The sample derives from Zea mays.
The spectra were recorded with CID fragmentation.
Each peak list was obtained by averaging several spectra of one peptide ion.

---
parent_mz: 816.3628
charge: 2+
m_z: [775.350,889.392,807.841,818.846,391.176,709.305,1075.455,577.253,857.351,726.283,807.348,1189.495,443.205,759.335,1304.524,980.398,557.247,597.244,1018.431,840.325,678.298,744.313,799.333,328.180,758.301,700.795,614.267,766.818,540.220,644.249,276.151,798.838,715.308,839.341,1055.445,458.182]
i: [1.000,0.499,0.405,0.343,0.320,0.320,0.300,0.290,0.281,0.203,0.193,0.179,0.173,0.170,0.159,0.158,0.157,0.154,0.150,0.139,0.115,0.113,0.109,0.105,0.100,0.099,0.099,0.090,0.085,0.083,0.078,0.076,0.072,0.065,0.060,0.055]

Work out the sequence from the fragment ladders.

The precursor has m/z 816.3628 and charge 2+, which gives a neutral mass of 1630.711 Da.

We read the y series from the C-terminus, starting from water plus a proton (19.018):
y2 276.151: +257.133 = perhaps A + W, or E + K, or R + T (order unknown)
y3 391.176: +115.025 = D
y4 577.253: +186.077 = W
y5 678.298: +101.045 = T
y6 775.350: +97.052 = P
y7 889.392: +114.042 = N
y8 1018.431: +129.039 = E
y9 1075.455: +57.024 = G
y10 1189.495: +114.040 = N
y11 1304.524: +115.029 = D
From the last y ion to the intact peptide (MH+): 327.19 = a stretch of undetermined residues

Take a proton (1.007) as the start and read the b series from the N-terminus:
b 328.180: +327.173 = a stretch of undetermined residues
b 443.205: +115.025 = D
b 557.247: +114.042 = N
b 614.267: +57.020 = G
b 857.351: +243.084 = perhaps D + Q, or E + N, or G + W (order unknown)
b 1055.445: +198.094 = perhaps P + T (order unknown)

These singly charged ions give only part of the sequence: {327.173}DNGENPTWD{257.133}.

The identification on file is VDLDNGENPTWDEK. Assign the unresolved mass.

327.173 Da is VDL, whose residues add up to 327.179.
257.133 Da is EK, whose residues add up to 257.138.
The peptide's calculated mass is 1630.711 Da.

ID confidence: very strong, 99%
Annotated peaks: y2 = 276.151 | b3 = 328.180 | y3 = 391.176 | b4 = 443.205 | internal DLDN = 458.182 | b5-NH3 = 540.220 | b5 = 557.247 | y4 = 577.253 | b6-NH3 = 597.244 | b6 = 614.267 | y11-NH3^2+ = 644.249 | y5 = 678.298 | y12-NH3^2+ = 700.795 | y12^2+ = 709.305 | b7-NH3 = 726.283 | y13-NH3^2+ = 758.301 | y13^2+ = 766.818 | y6 = 775.350 | precursor-H2O^2+ = 807.348 | precursor-NH3^2+ = 807.841 | b8-H2O = 839.341 | b8-NH3 = 840.325 | b8 = 857.351 | y7 = 889.392 | y8 = 1018.431 | b10 = 1055.445 | y9 = 1075.455 | y10 = 1189.495 | y11 = 1304.524